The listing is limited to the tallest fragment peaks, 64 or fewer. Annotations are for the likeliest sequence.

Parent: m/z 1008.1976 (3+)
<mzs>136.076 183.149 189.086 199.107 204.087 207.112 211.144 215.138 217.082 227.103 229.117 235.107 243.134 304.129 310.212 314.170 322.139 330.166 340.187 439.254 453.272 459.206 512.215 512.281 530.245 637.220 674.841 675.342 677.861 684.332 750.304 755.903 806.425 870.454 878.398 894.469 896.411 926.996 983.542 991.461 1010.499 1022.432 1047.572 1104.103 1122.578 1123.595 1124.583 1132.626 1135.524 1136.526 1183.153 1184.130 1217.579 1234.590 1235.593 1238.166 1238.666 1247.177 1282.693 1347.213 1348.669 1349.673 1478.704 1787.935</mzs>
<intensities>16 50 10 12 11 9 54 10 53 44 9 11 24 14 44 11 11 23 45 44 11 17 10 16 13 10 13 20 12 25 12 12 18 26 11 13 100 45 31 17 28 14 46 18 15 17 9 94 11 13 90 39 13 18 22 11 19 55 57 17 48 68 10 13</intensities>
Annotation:
LP-CO internal	183.149
a2	189.086
LP internal	211.144
EL-CO internal	215.138
b2	217.082
EV internal	229.117
EL internal	243.134
VLP internal	310.212
LEA internal	314.170
b3	330.166
EVLP internal	439.254
b4	459.206
b5	530.245
y12++	677.861
y14++	755.903
y15++	806.425
y16++	870.454
y17++	926.996
y18++	983.542
y19++	1047.572
y20++	1104.103
y21++	1132.626
y22++	1183.153
y23-H2O++	1238.166
y23-NH3++	1238.666
y23++	1247.177
y24++	1282.693
y25++	1347.213
Proposed sequence: SELEAQTGLQILQTGVGQREEAAEVLPR - 0.99
Modified residues: none; Formula: C128H216N38O46; Calculated mass: 3021.5731 Da; Intensity explained: 54%; Bonds covered: 14 of 27; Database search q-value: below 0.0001; Protein's organism: Mus musculus; Observed mass: 3021.571 Da; Order not fixed by the main ion series: S1-E2, G15-V16, G17-R28
Another precursor seems to contribute: YASIC(cam)QQNGIVPIVEPEILPDGDHDLK, charge 3, m/z 1007.51; its peaks: b2 235.107, b3 322.139, y4 512.281, y6 684.332, y8 896.411, b9 1022.432, y10 1122.578, b10 1135.524, b11 1234.590, y12 1348.669

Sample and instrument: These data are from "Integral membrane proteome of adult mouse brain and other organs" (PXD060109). Sample origin: Mus musculus. Conditions of this sample: genotype: wild type; material: forebrain; extract: integral membrane fraction (carbonate-extracted); time: adult. Protein digestion was performed with trypsin.